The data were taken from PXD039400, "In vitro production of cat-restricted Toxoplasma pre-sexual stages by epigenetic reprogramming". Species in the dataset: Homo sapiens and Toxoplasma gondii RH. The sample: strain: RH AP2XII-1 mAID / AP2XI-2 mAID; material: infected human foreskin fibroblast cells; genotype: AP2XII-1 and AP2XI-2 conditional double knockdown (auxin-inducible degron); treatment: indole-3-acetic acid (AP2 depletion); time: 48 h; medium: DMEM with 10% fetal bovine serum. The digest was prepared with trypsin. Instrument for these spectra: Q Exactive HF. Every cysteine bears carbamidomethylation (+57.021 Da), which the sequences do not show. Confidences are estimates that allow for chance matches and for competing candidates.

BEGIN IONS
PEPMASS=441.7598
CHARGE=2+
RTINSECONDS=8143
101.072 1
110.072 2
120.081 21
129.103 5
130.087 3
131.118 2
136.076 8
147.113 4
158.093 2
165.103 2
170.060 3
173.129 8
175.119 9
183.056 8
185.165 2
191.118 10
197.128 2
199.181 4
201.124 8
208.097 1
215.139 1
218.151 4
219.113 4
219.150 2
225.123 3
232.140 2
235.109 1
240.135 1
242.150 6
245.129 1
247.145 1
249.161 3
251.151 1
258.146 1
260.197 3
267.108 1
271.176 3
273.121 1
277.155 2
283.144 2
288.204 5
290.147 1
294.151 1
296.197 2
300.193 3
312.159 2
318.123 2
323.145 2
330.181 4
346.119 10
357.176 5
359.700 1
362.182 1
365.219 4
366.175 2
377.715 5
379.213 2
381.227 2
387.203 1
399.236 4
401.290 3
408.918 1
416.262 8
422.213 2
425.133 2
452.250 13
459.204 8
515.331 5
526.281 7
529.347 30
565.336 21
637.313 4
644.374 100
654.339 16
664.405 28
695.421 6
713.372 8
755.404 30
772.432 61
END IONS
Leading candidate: AFVLSFAK
Confidence in the match: near certain, 99%
PTMs: none
Elemental formula: C44H67N9O10
Calculated mass: 881.5011 Da
Intensity explained: 23%
Cleavages seen: 6 of 7
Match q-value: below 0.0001
Organism: Toxoplasma gondii
Measured neutral mass: 881.505 Da
Peaks accounted for: 120.08: imm(F), 129.10: y1-H2O, 130.09: y1-NH3, 147.11: y1, 191.12: a2, 201.12: y2-NH3, 218.15: y2, 219.11: b2, 300.19: internal-VLS, 365.22: y3, 452.25: y4, 565.34: y5, 664.41: y6